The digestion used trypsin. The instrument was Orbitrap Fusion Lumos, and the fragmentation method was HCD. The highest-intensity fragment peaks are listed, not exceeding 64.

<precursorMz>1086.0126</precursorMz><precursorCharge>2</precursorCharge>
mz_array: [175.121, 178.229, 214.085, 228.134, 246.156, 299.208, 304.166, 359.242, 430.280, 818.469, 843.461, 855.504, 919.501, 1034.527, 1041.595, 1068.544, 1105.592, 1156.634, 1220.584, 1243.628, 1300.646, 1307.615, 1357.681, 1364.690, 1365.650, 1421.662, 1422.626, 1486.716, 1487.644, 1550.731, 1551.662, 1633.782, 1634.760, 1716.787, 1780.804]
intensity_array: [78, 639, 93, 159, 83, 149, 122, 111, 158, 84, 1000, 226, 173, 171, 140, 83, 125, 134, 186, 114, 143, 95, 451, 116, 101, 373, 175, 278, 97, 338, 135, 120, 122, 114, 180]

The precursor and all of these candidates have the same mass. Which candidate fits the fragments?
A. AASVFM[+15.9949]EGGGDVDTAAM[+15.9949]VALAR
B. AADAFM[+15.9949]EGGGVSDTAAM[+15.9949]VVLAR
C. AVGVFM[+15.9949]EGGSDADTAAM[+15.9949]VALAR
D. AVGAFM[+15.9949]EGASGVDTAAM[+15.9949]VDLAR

The answer is C. Tally of matched b and y ions: 7 for A, 3 for B, 12 for C and 4 for D.

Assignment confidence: confident, 99%
Peak annotations: 1421.662: y15, 1550.731: y16, 1486.716: y16-CH4SO, 855.504: y9-CH4SO, 1220.584: y12, 1780.804: y18-CH4SO, 919.501: y9, 1034.527: y10, 228.134: b3, 430.280: y4, 1300.646: y14-CH4SO, 304.166: internal-GVF, 1243.628: y13-CH4SO, 359.242: y3, 1307.615: y13, 818.469: y8, 246.156: y2, 175.121: y1